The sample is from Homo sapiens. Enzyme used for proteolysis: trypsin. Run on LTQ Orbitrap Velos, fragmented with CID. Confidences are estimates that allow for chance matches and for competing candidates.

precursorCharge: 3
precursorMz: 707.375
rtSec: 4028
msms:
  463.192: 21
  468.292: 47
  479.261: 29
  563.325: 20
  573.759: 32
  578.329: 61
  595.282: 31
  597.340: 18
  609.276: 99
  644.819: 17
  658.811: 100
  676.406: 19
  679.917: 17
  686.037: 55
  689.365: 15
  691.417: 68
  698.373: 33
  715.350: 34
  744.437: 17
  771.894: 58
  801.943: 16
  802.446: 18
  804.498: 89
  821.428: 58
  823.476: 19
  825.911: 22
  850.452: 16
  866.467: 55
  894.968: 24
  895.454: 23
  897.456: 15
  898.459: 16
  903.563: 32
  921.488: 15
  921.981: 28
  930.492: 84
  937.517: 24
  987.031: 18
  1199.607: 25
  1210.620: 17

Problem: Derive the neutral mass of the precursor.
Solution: Taking the proton mass 1.00728 off the m/z and then multiplying by 3 gives 2119.103 Da.

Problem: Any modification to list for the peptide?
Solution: Yes. Modification entry: oxidation on M1.

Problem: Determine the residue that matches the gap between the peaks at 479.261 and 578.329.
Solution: They sit 99.068 apart, and that matches valine (V) (residue mass 99.068).

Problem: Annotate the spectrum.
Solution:
y4 479.261
b9²⁺ 573.759
y5 578.329
b10²⁺ 609.276
b11²⁺ 658.811
y12²⁺ 679.917
precursor-CH4SO³⁺ 686.037
y6 691.417
b12²⁺ 715.350
y13²⁺ 744.437
b13²⁺ 771.894
y14²⁺ 801.943
y14²⁺+i 802.446
y7 804.498
b14²⁺ 821.428
y15²⁺ 866.467
b15²⁺ 894.968
y8 903.563
b16-H2O²⁺ 921.488
b16-NH3²⁺ 921.981
b16²⁺ 930.492
y17²⁺ 987.031

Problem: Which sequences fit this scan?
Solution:
1. M[Oxidation]LQEDELRDAVLLVFANK, secure, 99%

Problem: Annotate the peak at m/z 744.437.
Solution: m/z 744.437 is y13²⁺: the last 13 residues (ELRDAVLLVFANK), charge 2+.

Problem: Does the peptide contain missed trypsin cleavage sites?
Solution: After R8; 1 in total.

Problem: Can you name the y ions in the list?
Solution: y4, y5, y6, y7, y8, y12, y13, y14, y15 and y17.